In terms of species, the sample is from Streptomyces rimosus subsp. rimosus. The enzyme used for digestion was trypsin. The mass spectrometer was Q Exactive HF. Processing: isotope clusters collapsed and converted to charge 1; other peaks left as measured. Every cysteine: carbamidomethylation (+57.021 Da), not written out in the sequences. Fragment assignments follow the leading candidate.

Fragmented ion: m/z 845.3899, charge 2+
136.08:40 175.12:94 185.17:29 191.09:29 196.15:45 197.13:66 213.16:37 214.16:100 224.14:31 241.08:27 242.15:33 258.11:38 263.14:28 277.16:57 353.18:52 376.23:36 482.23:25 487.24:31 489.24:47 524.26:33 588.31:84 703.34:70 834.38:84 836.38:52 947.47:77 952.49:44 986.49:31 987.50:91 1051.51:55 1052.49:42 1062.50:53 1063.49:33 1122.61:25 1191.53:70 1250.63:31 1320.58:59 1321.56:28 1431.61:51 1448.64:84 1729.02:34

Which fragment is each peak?
175.12 -> y1+, 489.24 -> y4+, 588.31 -> y5+, 703.34 -> y6+, 834.38 -> y7+, 947.47 -> y8+, 1062.50 -> y9+, 1191.53 -> y10+, 1320.58 -> y11+, 1448.64 -> y12+, 242.15 -> b2+, 1431.61 -> y12-NH3+, 224.14 -> b2-H2O+, 353.18 -> b3-NH3+, 482.23 -> b4-NH3+, 214.16 -> a2+, 836.38 -> parent-H2O++, 258.11 -> QE internal

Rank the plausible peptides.
QIQEEDLMDVAQDR
Probability correct: 0.99
Runners-up: none

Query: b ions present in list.
b2.

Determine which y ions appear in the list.
y1, y4, y5, y6, y7, y8, y9, y10, y11 and y12.

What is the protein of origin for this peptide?
Uncharacterized protein (SRIMR7_10575, A0ABY3YZ62), residues 12 to 25.

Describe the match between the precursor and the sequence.
-1.4 ppm, based on a calculated m/z of 845.3911.